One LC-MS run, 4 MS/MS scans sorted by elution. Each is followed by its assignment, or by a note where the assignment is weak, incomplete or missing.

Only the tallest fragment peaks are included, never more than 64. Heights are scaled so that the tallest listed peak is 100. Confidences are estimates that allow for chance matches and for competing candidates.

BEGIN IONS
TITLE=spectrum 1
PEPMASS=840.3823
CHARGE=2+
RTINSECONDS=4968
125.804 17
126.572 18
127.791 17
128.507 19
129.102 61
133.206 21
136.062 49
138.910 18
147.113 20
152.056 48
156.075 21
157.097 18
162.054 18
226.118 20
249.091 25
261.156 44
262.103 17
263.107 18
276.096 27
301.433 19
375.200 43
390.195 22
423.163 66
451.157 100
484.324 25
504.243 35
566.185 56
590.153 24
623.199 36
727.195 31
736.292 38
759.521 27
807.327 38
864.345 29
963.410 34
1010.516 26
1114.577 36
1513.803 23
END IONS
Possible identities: none found

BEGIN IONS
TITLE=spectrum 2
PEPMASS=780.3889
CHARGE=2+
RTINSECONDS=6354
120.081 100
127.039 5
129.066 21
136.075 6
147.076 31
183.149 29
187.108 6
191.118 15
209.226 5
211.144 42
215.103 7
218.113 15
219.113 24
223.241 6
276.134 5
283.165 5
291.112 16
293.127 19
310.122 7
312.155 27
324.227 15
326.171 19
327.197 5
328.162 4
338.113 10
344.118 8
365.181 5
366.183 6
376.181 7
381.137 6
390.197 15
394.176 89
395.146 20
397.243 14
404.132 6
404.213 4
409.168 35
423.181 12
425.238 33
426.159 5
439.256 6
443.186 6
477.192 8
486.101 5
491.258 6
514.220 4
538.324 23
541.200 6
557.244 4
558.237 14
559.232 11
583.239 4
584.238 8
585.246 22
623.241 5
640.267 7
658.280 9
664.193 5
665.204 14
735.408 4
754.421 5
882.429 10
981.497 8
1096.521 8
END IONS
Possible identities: no confident match

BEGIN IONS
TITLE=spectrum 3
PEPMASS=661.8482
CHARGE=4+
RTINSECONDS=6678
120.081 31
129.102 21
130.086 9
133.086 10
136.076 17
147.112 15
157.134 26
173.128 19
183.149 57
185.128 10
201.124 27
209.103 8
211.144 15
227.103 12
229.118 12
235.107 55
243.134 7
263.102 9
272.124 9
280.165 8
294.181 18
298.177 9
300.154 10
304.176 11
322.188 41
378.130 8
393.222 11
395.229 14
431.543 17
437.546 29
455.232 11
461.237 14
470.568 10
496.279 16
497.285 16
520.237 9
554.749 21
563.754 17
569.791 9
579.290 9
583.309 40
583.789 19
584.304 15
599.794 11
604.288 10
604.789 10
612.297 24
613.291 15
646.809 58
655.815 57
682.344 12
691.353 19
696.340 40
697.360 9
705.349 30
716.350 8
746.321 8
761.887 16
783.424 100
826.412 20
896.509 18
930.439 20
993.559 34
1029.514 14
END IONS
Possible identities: unknown

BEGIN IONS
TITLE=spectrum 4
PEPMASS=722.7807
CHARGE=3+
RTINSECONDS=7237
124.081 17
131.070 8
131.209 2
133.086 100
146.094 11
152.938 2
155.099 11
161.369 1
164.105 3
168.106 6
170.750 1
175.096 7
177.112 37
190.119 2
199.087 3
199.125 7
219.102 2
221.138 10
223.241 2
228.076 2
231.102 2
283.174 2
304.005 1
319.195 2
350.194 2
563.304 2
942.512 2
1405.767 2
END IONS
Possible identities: not identified

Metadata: Recorded for this sample: strain: CEA10; material: resting conidia. Peptides were produced with trypsin as the protease. Recorded on Q Exactive.